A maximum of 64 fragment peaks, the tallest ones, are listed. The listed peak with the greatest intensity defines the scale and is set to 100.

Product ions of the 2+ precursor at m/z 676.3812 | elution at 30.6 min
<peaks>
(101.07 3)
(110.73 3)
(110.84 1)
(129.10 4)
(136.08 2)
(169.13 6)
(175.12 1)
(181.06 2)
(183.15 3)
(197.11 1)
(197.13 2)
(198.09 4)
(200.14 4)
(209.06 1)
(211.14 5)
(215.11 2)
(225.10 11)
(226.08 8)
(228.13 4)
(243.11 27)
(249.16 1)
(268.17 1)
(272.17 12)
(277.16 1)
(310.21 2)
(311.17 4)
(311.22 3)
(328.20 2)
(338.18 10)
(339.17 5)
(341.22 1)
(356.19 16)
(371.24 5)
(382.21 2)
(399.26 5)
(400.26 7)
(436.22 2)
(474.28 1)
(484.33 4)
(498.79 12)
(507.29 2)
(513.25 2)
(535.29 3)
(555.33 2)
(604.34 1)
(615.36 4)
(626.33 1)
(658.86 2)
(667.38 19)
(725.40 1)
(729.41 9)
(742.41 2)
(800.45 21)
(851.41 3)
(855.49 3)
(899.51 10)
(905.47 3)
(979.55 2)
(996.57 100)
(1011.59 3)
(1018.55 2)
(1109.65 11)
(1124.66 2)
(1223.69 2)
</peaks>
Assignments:
175.12 → y1 +R
272.17 → y2 +P
371.24 → y3 +V
484.33 → y4 +I
615.36 → y5 +M
729.41 → y6 +N
800.45 → y7 +A
899.51 → y8 +V
996.57 → y9 +P
498.79 → y9^2
1109.65 → y10 +L
555.33 → y10^2
1223.69 → y11 +N
243.11 → b2 +QN
356.19 → b3 +L
979.55 → y9-NH3
225.10 → b2-H2O
226.08 → b2-NH3
338.18 → b3-H2O
339.17 → b3-NH3
436.22 → b4-NH3
535.29 → b5-NH3
851.41 → b8-NH3
101.07 → a1
215.11 → a2
328.20 → a3
667.38 → parent-H2O^2
169.13 → PV-CO internal
183.15 → LP-CO internal
197.13 → PV internal
200.14 → NL-CO internal
211.14 → LP internal
228.13 → NL internal
268.17 → PVA internal
310.21 → LPV internal
382.21 → PVAN internal
513.25 → PVANM internal
Candidate peptides: {"QNLPVANMIVPR": "99%"}
Error: +2.7 ppm
Bonds covered: 11 of 11
Source protein: 2,3-bisphosphoglycerate-independent phosphoglycerate mutase (apgM, Q6LXB3)
Position in protein: 210-221
Organism: Methanococcus maripaludis
Observed mass: 1350.748 Da
Residues whose order the peaks leave open: none

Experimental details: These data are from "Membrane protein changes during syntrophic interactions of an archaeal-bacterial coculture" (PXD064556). The study's record names Nitratidesulfovibrio vulgaris str. Hildenborough and Methanococcus maripaludis S2. Conditions of this sample: treatment: monoculture; material: whole cells; medium: CCMA medium, anaerobic, 37 °C; time: stationary phase. enzyme=trypsin. The measurements used Orbitrap Exploris 480 as the mass spectrometer and HCD for fragmentation.